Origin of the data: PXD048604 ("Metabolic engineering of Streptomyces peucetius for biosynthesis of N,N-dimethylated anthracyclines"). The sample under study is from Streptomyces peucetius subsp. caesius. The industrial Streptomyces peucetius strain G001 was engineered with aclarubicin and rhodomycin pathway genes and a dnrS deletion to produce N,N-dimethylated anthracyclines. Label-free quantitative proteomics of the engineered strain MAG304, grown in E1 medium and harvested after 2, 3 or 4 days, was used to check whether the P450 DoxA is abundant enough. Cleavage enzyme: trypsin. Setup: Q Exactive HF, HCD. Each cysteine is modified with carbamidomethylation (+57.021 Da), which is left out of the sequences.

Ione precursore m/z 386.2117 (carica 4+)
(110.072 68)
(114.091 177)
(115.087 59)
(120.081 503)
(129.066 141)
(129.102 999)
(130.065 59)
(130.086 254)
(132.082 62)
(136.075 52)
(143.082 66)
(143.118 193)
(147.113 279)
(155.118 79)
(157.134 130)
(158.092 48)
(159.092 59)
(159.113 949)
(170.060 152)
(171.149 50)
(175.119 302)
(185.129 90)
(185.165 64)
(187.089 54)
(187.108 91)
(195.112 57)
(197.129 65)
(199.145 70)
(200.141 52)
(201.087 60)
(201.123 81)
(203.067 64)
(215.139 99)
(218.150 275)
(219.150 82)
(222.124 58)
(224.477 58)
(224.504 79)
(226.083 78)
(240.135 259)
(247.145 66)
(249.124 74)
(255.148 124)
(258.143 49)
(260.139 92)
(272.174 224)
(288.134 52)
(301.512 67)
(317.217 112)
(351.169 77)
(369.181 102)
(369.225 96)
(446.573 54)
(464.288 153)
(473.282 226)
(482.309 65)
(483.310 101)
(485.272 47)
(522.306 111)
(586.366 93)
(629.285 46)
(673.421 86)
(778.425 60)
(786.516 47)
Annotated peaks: 147.11 = y1 +K, 218.15 = y2 +A, 317.22 = y3 +V, 159.11 = y3 2+, 464.29 = y4 +F, 485.27 = y8 2+, 187.11 = b2 +SV, 129.10 = y1-H2O, 130.09 = y1-NH3, 200.14 = y2-H2O, 201.12 = y2-NH3, 120.08 = immonium F
Putative peptide: SVEKEFTEKFVAK
Certainty: high
Modifications: none; Elemental formula: C71H112N16O22; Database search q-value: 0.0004; Organism: Streptomyces peucetius; Stretches of unproven order: S1-V2, E3-E5, F6-K9